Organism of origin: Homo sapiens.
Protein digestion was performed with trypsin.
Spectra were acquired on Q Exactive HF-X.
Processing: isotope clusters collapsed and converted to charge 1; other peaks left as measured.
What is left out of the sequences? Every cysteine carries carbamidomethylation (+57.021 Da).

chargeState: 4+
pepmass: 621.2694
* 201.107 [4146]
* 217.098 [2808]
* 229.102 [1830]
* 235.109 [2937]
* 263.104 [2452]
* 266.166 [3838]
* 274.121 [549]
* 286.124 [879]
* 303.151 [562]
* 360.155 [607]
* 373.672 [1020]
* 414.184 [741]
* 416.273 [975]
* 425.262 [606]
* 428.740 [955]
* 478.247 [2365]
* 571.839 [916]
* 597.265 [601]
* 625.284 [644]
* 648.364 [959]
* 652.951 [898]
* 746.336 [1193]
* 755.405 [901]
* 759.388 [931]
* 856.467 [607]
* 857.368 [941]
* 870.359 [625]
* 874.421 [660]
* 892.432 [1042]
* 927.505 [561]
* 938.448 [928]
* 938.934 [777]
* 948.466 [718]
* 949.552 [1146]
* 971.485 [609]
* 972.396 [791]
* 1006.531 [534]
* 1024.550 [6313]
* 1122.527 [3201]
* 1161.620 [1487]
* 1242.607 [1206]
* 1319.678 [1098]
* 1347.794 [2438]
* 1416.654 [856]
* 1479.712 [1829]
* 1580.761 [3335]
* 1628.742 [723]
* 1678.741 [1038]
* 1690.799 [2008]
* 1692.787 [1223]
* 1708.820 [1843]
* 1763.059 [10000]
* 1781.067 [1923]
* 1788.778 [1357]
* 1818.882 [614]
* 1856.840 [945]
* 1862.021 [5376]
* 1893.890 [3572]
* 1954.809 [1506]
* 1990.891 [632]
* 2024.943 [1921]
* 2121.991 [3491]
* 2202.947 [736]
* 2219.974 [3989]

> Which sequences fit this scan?
FDPMGQQTCSAHPAR(+6)FS(ph)PDDK(+4)
Match probability: 99%
Not ruled out: -

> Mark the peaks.
1024.550 (y_9-98), 201.107 (int(PM-28)), 2219.974 (y_19), 266.166 (y_2), 1893.890 (y_17-98), 2121.991 (y_19-98), 1580.761 (y_14-98), 1122.527 (y_9), 235.109 (a_2), 263.104 (b_2), 478.247 (y_4), 2024.943 (y_18-98), 1708.820 (y_15-98), 229.102 (int(PM)), 1479.712 (y_13-98), 1161.620 (y_10-98), 1788.778 (y_15-18), 1319.678 (y_12-98), 1678.741 (y_14), 286.124 (int(PMG)), 414.184 (int(PMGQ)), 2202.947 (y_19-17), 360.155 (b_3), 856.467 (y_7-98), 927.505 (y_8-98)

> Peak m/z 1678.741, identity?
m/z: 1678.741 | Ion: y_14 | Description: the last 14 residues (TCSAHPARFSPDDK), charge 1+

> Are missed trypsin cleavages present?
No site was missed.